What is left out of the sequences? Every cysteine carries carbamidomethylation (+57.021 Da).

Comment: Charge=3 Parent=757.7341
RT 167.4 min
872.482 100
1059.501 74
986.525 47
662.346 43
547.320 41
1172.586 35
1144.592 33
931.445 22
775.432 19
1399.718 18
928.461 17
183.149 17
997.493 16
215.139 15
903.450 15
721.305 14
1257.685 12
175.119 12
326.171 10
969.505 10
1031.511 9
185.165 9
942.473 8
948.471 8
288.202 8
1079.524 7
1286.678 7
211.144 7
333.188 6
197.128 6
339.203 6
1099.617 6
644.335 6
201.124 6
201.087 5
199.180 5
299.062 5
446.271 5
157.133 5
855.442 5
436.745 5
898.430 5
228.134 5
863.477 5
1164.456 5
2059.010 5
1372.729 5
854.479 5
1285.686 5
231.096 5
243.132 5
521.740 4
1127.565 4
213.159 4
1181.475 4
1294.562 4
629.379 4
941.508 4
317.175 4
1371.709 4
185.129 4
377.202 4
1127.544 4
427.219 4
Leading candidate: MGDNFRPIQLLNPIDTLASR
Assignment confidence: near certain, 99%
Mods: none; Chemical formula: C99H163N29O30S; Matched intensity: 75%; Bonds covered: 12 of 19; Residues the ladder does not order: M1-R6, P7-I8, A18-S19
Fragment matches:
157.133  int. LA-CO
175.119  y1
183.149  int. PI-CO
185.129  int. LA
197.128  int. TL-H2O
211.144  int. PI
215.139  int. TL
228.134  int. LN
326.171  int. PID
333.188  y3
339.203  int. PIQ
427.219  int. PIDT
436.745  y8(2+)
446.271  y4
521.740  b9-NH3(2+)
547.320  y5
644.335  y6-H2O
662.346  y6
721.305  b6
775.432  y7
854.479  y8-H2O
872.482  y8
903.450  a8
931.445  b8
969.505  y9-NH3
986.525  y9
1031.511  a9
1059.501  b9
1099.617  y10
1144.592  a10
1172.586  b10
1399.718  b12

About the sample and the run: Origin (species): Schistosoma mansoni. Sample details: material: male posterior third (back end); time: adult, 45 days after mouse infection; sex: male. Peptides were generated by digestion with trypsin.